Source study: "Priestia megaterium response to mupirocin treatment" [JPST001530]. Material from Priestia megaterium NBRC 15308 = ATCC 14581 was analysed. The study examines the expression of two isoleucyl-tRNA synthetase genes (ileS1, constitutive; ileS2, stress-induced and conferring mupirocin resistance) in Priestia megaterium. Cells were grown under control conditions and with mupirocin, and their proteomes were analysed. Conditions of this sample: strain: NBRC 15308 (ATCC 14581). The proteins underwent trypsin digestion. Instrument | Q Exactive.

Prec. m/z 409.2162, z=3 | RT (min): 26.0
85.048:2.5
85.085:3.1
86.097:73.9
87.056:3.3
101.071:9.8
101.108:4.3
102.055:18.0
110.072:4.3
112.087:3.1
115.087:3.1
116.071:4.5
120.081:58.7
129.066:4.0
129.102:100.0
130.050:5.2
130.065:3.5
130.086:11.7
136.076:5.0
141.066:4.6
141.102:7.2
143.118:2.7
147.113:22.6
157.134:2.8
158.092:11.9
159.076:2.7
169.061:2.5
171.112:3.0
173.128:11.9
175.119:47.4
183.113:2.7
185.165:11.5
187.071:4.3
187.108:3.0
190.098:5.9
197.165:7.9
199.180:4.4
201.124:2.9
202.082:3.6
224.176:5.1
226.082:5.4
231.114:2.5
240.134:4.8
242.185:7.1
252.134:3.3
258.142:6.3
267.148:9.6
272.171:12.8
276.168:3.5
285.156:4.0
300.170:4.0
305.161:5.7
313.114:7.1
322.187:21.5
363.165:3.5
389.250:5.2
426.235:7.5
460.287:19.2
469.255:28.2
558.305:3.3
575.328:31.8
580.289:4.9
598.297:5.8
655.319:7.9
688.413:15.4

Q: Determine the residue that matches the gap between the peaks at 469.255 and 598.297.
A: The gap comes to 129.042. The residue that fits is glutamate (E), residue mass 129.043.

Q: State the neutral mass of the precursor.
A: In daltons, 1224.627, from (m/z − 1.00728) × 3.

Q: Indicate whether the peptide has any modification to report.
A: No modification to report.

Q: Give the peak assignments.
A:
m/z 175.119: y1 +R
m/z 322.187: y2 +F
m/z 469.255: y3 +F
m/z 598.297: y4 +E
m/z 655.319: y5 +G
m/z 242.185: b2 +KL
m/z 158.092: y1-NH3
m/z 305.161: y2-NH3
m/z 580.289: y4-H2O
m/z 224.176: b2-H2O
m/z 426.235: b4-NH3
m/z 101.108: a1
m/z 159.076: int. GE-CO
m/z 169.061: int. GE-H2O
m/z 173.128: int. LS-CO
m/z 183.113: int. LS-H2O
m/z 187.071: int. GE
m/z 201.124: int. LS
m/z 202.082: int. SN
m/z 86.097: imm(L/I)
m/z 87.056: imm(N)
m/z 101.071: imm(Q)
m/z 102.055: imm(E)
m/z 112.087: imm(R-NH3)
m/z 120.081: imm(F)

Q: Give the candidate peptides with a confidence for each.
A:
1. KLSNQGEFFR [0.99]

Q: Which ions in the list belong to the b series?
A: b2.